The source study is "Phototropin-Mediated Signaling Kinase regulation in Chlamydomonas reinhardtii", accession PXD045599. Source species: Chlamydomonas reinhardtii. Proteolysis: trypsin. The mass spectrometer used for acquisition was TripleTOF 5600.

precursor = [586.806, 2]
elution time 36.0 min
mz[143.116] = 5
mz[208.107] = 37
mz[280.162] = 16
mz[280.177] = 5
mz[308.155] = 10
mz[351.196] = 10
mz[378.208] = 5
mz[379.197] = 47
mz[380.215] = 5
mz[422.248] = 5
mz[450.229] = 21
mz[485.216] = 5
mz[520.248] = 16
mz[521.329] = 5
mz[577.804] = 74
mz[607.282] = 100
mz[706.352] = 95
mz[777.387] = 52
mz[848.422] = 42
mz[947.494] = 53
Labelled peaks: {"520.248": "y5", "607.282": "y6", "706.352": "y7", "777.387": "y8", "848.422": "y9", "947.494": "y10", "208.107": "b2-18", "379.197": "b4-17", "577.804": "p-18(2+)"}
Likeliest peptide: QPVAAVSGSNSR
Certainty: 99%
Mods: none
Molecular formula: C47H81N17O18
Theoretical neutral mass: 1171.5945 Da
Intensity explained: 85%
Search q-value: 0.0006
Source protein: Rhodanese domain-containing protein (CHLRE_09g416850v5, A0A2K3DG19)
Neutral mass: 1171.597 Da
Residues whose order the peaks leave open: Q1-P2, G8-R12